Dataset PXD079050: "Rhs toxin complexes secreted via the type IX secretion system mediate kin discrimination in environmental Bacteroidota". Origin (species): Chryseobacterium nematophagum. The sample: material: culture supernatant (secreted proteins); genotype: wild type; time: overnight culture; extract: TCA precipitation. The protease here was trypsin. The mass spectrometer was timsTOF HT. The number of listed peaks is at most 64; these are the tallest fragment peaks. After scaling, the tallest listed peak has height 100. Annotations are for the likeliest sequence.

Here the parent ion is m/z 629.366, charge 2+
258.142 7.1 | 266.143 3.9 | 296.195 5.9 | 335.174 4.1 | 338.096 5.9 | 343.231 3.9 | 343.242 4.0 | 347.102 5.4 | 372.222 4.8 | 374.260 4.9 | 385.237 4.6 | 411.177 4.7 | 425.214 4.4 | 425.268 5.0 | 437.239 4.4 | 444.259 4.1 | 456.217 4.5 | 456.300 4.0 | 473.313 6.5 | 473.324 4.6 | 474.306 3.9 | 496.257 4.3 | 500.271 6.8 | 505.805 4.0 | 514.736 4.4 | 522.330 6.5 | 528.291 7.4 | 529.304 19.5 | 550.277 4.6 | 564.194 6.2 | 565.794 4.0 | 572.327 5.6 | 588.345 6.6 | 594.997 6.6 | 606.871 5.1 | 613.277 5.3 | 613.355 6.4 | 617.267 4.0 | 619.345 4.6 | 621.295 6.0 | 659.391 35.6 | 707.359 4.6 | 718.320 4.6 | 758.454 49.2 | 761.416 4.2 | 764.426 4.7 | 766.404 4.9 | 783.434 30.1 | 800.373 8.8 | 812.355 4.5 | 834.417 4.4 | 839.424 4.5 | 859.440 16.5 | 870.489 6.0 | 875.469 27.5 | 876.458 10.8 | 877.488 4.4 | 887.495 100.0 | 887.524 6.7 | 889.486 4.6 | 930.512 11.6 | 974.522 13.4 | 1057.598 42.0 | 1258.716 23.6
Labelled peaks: 473.324 y4; 588.345 y5 +D; 659.391 y6 +A; 758.454 y7 +V; 887.495 y8 +E; 444.259 y8²⁺; 1057.598 y10 +GI; 529.304 y10²⁺; 258.142 b3 +SLG; 500.271 b5 +IE; 456.300 y4-NH3
Candidate peptides: {"SLGIEVADVAKR": 0.99}
Mods: none; Formula: C54H96N16O18; Theoretical neutral mass: 1256.7089 Da; Bond coverage: 7 of 11; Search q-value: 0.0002; From protein: glycine dehydrogenase (aminomethyl-transferring) (gcvP, A0A3M7TGG4); Measured neutral mass: 1256.717 Da; Order taken from the database: S1-L2, V9-R12